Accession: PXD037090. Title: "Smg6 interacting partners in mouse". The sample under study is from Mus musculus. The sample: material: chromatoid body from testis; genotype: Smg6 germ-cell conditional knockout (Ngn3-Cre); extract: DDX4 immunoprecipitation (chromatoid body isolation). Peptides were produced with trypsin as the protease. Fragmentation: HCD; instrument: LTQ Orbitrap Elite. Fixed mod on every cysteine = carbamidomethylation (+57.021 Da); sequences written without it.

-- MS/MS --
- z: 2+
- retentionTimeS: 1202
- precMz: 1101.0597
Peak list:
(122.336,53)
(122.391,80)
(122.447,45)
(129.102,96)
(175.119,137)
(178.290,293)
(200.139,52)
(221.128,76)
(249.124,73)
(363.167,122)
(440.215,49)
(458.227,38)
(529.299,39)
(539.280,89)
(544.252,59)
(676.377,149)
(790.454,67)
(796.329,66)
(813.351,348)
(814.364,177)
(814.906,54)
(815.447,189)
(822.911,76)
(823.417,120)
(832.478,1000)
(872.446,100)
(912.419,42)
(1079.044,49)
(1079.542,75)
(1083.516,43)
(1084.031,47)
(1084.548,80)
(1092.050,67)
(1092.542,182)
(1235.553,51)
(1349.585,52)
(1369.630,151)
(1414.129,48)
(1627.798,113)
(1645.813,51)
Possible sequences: {"GLGTEVPGNFQGPDPYRQLR": 0.60}
Measured neutral mass: 2200.105 Da
What each peak is: 175.12 [y1] | 832.48 [y6] | 822.91 [y14²⁺] | 872.45 [y15²⁺] | 458.23 [b5] | 1369.63 [b14] | 815.45 [y6-NH3] | 1084.55 [y9-NH3] | 1627.80 [y14-NH3] | 440.22 [b5-H2O] | 539.28 [b6-H2O] | 1083.52 [b11-NH3] | 200.14 [a3] | 1092.05 [p-H2O²⁺] | 1092.54 [p-NH3²⁺] | 544.25 [PGNFQ internal] | 823.42 [y14²⁺ iso1]